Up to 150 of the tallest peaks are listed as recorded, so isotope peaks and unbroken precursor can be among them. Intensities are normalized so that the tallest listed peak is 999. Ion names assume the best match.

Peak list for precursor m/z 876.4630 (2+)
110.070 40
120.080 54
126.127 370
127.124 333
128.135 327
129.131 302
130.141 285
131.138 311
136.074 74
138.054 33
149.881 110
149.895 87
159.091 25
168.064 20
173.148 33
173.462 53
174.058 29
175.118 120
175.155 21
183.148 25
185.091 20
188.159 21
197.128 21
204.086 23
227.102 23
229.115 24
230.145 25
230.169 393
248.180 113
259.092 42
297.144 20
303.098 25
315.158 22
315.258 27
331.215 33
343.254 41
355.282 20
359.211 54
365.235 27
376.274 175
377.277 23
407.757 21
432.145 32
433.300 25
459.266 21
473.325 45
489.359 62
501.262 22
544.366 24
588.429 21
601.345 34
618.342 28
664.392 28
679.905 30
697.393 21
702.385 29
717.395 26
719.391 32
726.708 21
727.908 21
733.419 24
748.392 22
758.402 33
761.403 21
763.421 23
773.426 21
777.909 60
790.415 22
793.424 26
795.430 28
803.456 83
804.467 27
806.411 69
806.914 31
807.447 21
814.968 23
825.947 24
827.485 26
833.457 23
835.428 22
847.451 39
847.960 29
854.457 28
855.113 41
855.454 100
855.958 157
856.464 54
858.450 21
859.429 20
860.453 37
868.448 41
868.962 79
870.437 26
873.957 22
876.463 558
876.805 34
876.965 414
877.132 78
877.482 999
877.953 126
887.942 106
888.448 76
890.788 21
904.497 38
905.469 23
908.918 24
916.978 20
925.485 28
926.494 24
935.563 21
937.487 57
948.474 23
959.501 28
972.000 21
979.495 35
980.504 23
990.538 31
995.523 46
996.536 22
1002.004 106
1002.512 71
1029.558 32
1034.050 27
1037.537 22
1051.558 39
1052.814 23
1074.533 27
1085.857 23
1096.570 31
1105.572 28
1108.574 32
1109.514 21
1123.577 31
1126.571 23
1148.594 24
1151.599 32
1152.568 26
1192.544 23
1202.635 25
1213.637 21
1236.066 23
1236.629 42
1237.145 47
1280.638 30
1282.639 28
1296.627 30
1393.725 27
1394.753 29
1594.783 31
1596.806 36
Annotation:
mz,ion
175.12,y1
793.42,y7
979.50,y8
1151.60,y10
1280.64,y11
1393.73,y12
359.21,b1
601.35,b3
702.39,b4
773.43,b5
959.50,b6
1236.63,b9
331.22,a1
876.46,p^2
136.07,immonium Y
159.09,immonium W
230.17,cleaved tag
126.13,reporter ion
127.12,reporter ion
128.14,reporter ion
129.13,reporter ion
130.14,reporter ion
131.14,reporter ion
876.97,p^2 M+1
980.50,y8 M+1
Best match: (+229.16)-ELETAWGGYELVR (90%)
Modified residues: a TMT 6/10/11-plex tag on the N-terminus | Intensity explained: 41% | Bonds covered: 8 of 12 | From protein: (thale cress) hypothetical protein (At4g22530, A0A384KVM0) | Position in protein: 235-247 | Residues whose order the peaks leave open: G7-Y9, E10-V12

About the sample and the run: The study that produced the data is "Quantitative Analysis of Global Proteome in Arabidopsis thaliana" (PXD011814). Biological source: Arabidopsis thaliana. Sample details: material: seedling. Peptides were generated by digestion with trypsin. Spectra were acquired by HCD fragmentation; the instrument was Q Exactive.